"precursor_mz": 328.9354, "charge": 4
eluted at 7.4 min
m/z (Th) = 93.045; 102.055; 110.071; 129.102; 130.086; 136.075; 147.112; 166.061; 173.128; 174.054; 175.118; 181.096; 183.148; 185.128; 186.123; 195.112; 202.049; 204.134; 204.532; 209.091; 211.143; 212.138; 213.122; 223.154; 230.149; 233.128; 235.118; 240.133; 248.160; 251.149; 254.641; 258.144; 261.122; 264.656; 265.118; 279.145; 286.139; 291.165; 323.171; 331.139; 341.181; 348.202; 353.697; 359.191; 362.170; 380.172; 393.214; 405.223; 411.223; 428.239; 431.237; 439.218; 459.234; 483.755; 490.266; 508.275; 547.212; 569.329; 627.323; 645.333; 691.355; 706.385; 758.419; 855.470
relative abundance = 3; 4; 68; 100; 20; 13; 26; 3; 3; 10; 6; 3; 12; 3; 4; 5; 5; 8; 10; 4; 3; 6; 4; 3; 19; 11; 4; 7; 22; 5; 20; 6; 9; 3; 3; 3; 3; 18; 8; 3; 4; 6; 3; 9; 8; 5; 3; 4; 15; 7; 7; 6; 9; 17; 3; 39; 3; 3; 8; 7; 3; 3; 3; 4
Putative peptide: VTKEPIHPYTK, confident
Theoretical neutral mass: 1311.7187 Da
Precursor mass error: -4.7 ppm
Matched intensity: 78%
Protein: Titin (Ttn, A2ASS6)
Position in protein: 18849-18859
Taxon: Mus musculus
Neutral mass: 1311.712 Da
Residues whose order the peaks leave open: T2-E4
Assignments: 129.10 is y1-H2O | 110.07 is H immonium | 508.28 is y4 | 147.11 is y1 | 248.16 is y2 | 254.64 is y4^2 | 130.09 is y1-NH3 | 230.15 is y2-H2O | 483.76 is y8-H2O^2 | 411.22 is y3 | 136.08 is Y immonium | 183.15 is int(PI-CO) | 233.13 is int(PY-CO) | 261.12 is int(PY) | 359.19 is int(TKE) | 323.17 is y5^2 | 627.32 is y5-H2O | 362.17 is int(PYT) | 428.24 is y7^2 | 645.33 is y5 | 240.13 is int(KE-H2O) | 348.20 is int(PIH) | 258.14 is int(KE) | 251.15 is int(IH) | 341.18 is int(TKE-H2O) | 855.47 is y7 | 405.22 is y10^3 | 102.06 is E immonium | 235.12 is int(HP) | 223.15 is int(IH-CO) | 490.27 is y4-H2O | 173.13 is a2 | 265.12 is int(YT) | 211.14 is int(PI) | 393.21 is y3-H2O | 758.42 is y6

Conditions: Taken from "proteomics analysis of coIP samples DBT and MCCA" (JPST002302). The sample was prepared from Mus musculus. Sample conditions: genotype: wild type; treatment: anti-MCCA antibody pull-down. Protease for the digest: trypsin. Acquired on Q Exactive with HCD.